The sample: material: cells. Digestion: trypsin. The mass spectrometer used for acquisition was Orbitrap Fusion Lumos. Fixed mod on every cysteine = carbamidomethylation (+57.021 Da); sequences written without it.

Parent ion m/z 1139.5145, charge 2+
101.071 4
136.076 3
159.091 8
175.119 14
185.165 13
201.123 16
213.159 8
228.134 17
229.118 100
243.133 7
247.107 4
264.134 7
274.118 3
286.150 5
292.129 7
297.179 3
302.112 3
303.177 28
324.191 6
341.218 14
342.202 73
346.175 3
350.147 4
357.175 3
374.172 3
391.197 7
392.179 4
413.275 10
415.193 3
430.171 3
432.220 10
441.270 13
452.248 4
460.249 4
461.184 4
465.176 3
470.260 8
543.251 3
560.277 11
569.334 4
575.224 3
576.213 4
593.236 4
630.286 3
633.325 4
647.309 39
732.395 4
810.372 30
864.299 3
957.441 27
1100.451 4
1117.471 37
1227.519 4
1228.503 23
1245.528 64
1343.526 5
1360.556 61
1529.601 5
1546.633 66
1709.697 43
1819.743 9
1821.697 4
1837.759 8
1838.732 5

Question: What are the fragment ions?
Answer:
m/z 175.119: y1+
m/z 303.177: y2+
m/z 432.220: y3+
m/z 560.277: y4+
m/z 647.309: y5+
m/z 810.372: y6+
m/z 957.441: y7+
m/z 1117.471: y8+
m/z 1245.528: y9+
m/z 1360.556: y10+
m/z 1546.633: y11+
m/z 1709.697: y12+
m/z 1837.759: y13+
m/z 229.118: b2+
m/z 342.202: b3+
m/z 441.270: b4+
m/z 569.334: b5+
m/z 732.395: b6+
m/z 286.150: y2-NH3+
m/z 415.193: y3-NH3+
m/z 543.251: y4-NH3+
m/z 630.286: y5-NH3+
m/z 1100.451: y8-NH3+
m/z 1227.519: y9-H2O+
m/z 1228.503: y9-NH3+
m/z 1343.526: y10-NH3+
m/z 1529.601: y11-NH3+
m/z 1819.743: y13-H2O+
m/z 324.191: b3-H2O+
m/z 201.123: a2+
m/z 413.275: a4+
m/z 185.165: internal LV-CO
m/z 213.159: internal LV
m/z 228.134: internal VQ
m/z 243.133: internal EL
m/z 264.134: internal QY-CO
m/z 274.118: internal WD-CO
m/z 292.129: internal QY
m/z 302.112: internal WD
m/z 341.218: internal LVQ
m/z 350.147: internal YW
m/z 391.197: internal VQY
m/z 430.171: internal WDQ
m/z 465.176: internal YWD
m/z 470.260: internal ELVQ
m/z 593.236: internal QYWD
m/z 101.071: Q immonium
m/z 136.076: Y immonium
m/z 159.091: W immonium

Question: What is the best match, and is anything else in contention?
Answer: VELVQYWDQCFYSQEQR (0.99)

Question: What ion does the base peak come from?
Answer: That peak, m/z 229.118, is b2+: the first 2 residues (VE), charge 1+.

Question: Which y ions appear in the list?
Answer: y1, y2, y3, y4, y5, y6, y7, y8, y9, y10, y11, y12 and y13.